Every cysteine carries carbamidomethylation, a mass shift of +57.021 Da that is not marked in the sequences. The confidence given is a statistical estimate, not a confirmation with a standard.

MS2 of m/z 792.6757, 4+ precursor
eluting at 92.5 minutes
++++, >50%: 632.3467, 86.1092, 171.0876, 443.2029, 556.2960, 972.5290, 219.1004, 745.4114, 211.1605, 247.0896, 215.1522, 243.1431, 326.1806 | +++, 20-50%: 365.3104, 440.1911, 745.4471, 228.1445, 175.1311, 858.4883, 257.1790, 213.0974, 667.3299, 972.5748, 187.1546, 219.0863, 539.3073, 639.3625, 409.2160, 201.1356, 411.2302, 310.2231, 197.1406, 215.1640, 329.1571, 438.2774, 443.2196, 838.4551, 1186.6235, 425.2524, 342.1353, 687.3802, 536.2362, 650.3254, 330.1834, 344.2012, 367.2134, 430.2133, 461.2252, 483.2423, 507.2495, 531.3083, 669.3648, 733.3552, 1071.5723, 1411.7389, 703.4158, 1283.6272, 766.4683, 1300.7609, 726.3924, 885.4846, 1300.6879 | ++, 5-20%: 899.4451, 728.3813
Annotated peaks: 531.31 y4, 632.35 y5 +T, 745.41 y6 +L, 858.49 y7 +I, 972.53 y8 +N, 1071.57 y9 +V, 1186.62 y10 +D, 1300.69 y11 +N, 687.38 b6, 728.38 y6-NH3, 1283.63 y11-NH3, 1411.74 y12-NH3, 342.14 b3-H2O, 443.20 b4-H2O, 556.30 b5-H2O, 669.36 b6-H2O, 899.45 b8-H2O, 219.09 a2, 667.33 int. PLVQND
Call: DMLTILETITDIAPLVQNDVNILTEQVR
Confidence: strong, 90%
Mods: none; Formula: C138H235N35O47S; Theoretical neutral mass: 3166.6795 Da; Bond coverage: 9 of 27; Species: Helicobacter pylori

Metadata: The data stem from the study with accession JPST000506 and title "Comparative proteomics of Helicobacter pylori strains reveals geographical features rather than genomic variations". Sample conditions: organism: Helicobacter pylori. The enzyme used for digestion was trypsin.